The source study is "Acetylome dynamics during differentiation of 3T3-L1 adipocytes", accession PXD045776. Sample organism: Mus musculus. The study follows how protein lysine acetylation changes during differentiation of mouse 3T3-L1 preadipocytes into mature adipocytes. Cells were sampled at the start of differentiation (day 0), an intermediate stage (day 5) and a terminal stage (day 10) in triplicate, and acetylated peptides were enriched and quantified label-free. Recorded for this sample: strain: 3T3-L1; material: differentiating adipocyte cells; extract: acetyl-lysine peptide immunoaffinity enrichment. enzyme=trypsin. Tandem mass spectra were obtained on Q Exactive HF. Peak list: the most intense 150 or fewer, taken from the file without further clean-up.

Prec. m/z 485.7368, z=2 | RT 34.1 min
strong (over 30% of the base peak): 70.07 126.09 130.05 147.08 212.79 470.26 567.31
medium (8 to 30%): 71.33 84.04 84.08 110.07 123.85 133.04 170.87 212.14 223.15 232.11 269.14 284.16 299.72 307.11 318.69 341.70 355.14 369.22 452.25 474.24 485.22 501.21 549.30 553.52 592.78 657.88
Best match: TPTK[Acetyl]PPC[Carbamidomethyl]Q
How sure: fairly high, 95%
Other contenders: n/a
Modifications: acetylation on K4 and carbamidomethylation on C7 | Molecular formula: C41H67N11O14S | Precursor error: +0.1 ppm | Explained intensity: 66% | Cleavages seen: 4 of 7
Explained peaks:
y1 +Q 147.08
y2 +C[Carbamidomethyl] 307.11
y4 +PP 501.21
b4 470.26
b5 +P 567.31
b5 2+ 284.16
y1-NH3 130.05
b4-H2O 452.25
b5-H2O 549.30
internal-PPC[Carbamidomethyl] 355.14
internal-PTK[Acetyl] 369.22
immonium P 70.07
immonium Q-NH3 84.04
immonium K(ac)-NH3 126.09
immonium C(cam) 133.04